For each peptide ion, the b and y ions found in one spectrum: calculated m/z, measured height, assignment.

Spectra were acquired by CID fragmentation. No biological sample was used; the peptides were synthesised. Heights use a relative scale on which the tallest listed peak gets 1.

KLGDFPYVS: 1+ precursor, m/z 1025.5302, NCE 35
> '299.208': 0.020 = b3
> '368.182': 0.040 = y3
> '414.235': 0.060 = b4
> '465.234': 0.080 = y4
> '561.303': 0.280 = b5
> '612.303': 0.240 = y5
> '658.356': 0.030 = b6
> '727.330': 0.020 = y6
> '821.419': 0.130 = b7
> '897.435': 0.060 = y8
> '920.488': 1.000 = b8

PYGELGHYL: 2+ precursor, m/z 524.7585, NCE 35
> '261.123': 0.260 = b2
> '295.165': 0.200 = y2
> '318.145': 0.060 = b3
> '377.680': 0.440 = b7²⁺
> '394.701': 0.030 = y7²⁺
> '432.224': 0.060 = y3
> '447.187': 0.160 = b4
> '459.211': 0.870 = b8²⁺
> '476.232': 0.040 = y8²⁺
> '489.246': 0.210 = y4
> '560.271': 0.080 = b5
> '602.330': 0.220 = y5
> '617.293': 0.030 = b6
> '731.372': 0.060 = y6
> '754.352': 0.500 = b7
> '788.394': 1.000 = y7
> '917.415': 0.030 = b8
> '951.457': 0.230 = y8

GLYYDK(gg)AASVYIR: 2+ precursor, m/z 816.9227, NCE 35
> '288.203': 0.130 = y2
> '334.176': 0.180 = b3
> '354.706': 0.010 = y6²⁺
> '390.224': 0.030 = y7²⁺
> '427.706': 0.050 = b6²⁺
> '451.266': 0.970 = y3
> '463.224': 0.130 = b7²⁺
> '497.239': 0.050 = b4
> '498.743': 0.020 = b8²⁺
> '511.293': 0.140 = y8²⁺
> '542.259': 0.050 = b9²⁺
> '550.335': 0.410 = y4
> '568.807': 0.060 = y9²⁺
> '591.793': 0.280 = b10²⁺
> '612.266': 0.120 = b5
> '637.367': 1.000 = y5
> '650.338': 0.820 = y10²⁺
> '673.325': 0.030 = b11²⁺
> '708.404': 0.970 = y6
> '729.867': 0.030 = b12²⁺
> '731.870': 0.890 = y11²⁺
> '779.441': 0.900 = y7
> '788.412': 0.290 = y12²⁺
> '854.404': 0.230 = b6
> '925.441': 0.410 = b7
> '996.479': 0.520 = b8
> '1021.579': 0.640 = y8
> '1083.510': 0.170 = b9
> '1136.606': 0.560 = y9
> '1182.579': 0.560 = b10
> '1299.669': 0.230 = y10
> '1345.642': 0.190 = b11
> '1458.726': 0.250 = b12

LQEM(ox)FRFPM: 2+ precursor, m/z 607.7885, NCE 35
> '242.150': 0.310 = b2
> '247.111': 0.530 = y2
> '371.193': 0.100 = b3
> '394.180': 0.330 = y3
> '411.202': 0.020 = b6²⁺
> '422.696': 0.020 = y6²⁺
> '484.737': 0.060 = b7²⁺
> '487.217': 0.080 = y7²⁺
> '518.228': 0.130 = b4
> '533.263': 0.390 = b8²⁺
> '550.281': 0.240 = y4
> '551.246': 0.330 = y8²⁺
> '665.296': 0.060 = b5
> '697.349': 0.250 = y5
> '821.397': 0.380 = b6
> '844.384': 0.210 = y6
> '968.466': 0.850 = b7
> '973.427': 1.000 = y7
> '1065.519': 0.010 = b8
> '1101.486': 0.010 = y8

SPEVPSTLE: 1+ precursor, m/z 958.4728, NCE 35
> '314.135': 0.010 = b3
> '413.203': 0.050 = b4
> '510.256': 0.040 = b5
> '546.277': 1.000 = y5
> '597.288': 0.020 = b6
> '645.345': 0.100 = y6
> '698.336': 0.080 = b7
> '774.388': 0.010 = y7
> '811.420': 0.370 = b8
> '871.441': 0.020 = y8